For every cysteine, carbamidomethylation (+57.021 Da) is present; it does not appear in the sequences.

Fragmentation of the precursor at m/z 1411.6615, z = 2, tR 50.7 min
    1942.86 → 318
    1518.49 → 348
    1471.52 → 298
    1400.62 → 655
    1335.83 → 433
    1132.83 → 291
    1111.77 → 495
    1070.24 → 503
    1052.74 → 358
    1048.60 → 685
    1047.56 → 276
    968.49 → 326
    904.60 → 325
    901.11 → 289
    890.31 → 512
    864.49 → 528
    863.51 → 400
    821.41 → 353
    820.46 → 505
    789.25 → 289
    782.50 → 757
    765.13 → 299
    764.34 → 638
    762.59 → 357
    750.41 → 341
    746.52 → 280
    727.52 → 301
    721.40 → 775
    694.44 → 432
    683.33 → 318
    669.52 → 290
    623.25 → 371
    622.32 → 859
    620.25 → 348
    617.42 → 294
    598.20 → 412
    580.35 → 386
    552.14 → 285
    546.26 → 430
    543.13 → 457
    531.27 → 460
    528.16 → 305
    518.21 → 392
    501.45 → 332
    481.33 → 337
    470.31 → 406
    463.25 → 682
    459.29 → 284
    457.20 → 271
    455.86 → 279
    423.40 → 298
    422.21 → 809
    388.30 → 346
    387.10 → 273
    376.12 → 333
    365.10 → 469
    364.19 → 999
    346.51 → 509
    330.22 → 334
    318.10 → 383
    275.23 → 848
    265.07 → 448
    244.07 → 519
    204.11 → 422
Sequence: TYVLSFAVGDANNACQGSM[Oxidation]VVEAFAGK
Chance of being right: 90%
Other contenders: n/a
Formula: C122H188N32O41S2 | Precursor error: +1.2 ppm | Share of listed intensity explained: 33% | Observed mass: 2821.308 Da
Peak assignments: {"y2": 204.11, "b2": 265.07, "y3": 275.23, "b3": 364.19, "y4": 422.21, "y4 M+1": 423.40, "b4-18": 459.29, "b5-18": 546.26, "y6": 622.32, "y6 M+1": 623.25, "y7": 721.40, "b7-18": 764.34, "b7": 782.50, "y8": 820.46, "b8-18": 863.51, "y21-18^2": 1047.56}

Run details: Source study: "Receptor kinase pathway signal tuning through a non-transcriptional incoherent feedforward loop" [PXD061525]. The sample derives from Arabidopsis thaliana. The digestion used trypsin. The spectra were recorded on Orbitrap Fusion. Fragment tolerance: 0.5 m/z.